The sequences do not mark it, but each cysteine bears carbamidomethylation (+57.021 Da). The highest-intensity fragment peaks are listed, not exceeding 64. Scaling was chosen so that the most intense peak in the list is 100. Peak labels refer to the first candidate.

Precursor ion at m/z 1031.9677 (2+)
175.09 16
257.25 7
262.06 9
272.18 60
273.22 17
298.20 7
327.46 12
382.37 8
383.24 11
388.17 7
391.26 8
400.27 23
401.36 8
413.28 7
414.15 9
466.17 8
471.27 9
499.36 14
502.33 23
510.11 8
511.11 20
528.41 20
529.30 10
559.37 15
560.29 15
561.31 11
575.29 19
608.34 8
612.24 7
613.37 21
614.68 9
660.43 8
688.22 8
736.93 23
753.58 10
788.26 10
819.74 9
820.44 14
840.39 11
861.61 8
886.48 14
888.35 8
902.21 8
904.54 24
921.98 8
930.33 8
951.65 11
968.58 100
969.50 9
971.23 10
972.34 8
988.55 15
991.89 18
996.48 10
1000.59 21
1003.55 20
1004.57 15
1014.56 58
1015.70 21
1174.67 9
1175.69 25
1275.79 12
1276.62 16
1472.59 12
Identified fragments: no ion series assigned
Suggested sequence: not identified
Observed mass: 2061.921 Da

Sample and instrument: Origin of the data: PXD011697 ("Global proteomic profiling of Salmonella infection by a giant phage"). Taxonomy: Salmonella phage SPN3US. Sample conditions: material: cells; medium: M9CA medium with glucose. Digest: trypsin. Instrument for these spectra: Orbitrap Fusion Lumos. MS2 resolution: low (0.5 m/z tolerance).